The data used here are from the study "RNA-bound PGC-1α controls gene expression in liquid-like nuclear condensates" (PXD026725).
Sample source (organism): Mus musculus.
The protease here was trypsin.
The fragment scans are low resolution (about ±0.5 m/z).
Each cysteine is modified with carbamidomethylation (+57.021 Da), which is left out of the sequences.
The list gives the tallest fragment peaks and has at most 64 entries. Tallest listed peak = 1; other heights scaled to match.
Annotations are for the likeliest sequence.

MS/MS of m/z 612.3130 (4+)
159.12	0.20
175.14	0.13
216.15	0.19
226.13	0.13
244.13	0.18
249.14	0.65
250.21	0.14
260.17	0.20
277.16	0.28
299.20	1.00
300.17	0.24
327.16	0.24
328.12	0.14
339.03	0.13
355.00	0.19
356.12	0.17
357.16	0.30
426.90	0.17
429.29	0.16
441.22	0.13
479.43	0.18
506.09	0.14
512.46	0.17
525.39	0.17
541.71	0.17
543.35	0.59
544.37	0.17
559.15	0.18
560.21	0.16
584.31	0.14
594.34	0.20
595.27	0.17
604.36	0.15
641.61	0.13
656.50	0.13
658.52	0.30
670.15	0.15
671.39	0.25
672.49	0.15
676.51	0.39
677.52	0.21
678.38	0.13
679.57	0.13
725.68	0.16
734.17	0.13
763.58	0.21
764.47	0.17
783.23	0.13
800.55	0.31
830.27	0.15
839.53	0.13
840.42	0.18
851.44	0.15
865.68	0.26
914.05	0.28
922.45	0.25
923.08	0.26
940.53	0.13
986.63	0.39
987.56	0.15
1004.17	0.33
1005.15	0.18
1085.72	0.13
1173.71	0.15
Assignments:
249.14,a2
543.35,y5
986.63,y8
1004.17,y17 2+
800.55,y7
277.16,b2
865.68,y15 2+
922.45,y16 2+
671.39,y6
159.12,Imm-W
260.17,y2
544.37,y5 M+1
429.29,y4-NH3
830.27,y14 2+
987.56,y8 M+1
1085.72,y9 or y18 2+
ID: IYYYNADDKQSVWEKPSVLK
Probability correct: 99%
Modifications: none
Molecular formula: C114H168N26O34
Intensity explained: 32%
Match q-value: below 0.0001
From protein: Pre-mRNA-processing factor 40 homolog B (Prpf40b, Q80W14)
Organism: Mus musculus
Observed mass: 2445.223 Da
Residues the ladder does not order: I1-Y2, D7-V12, P16-V18, L19-K20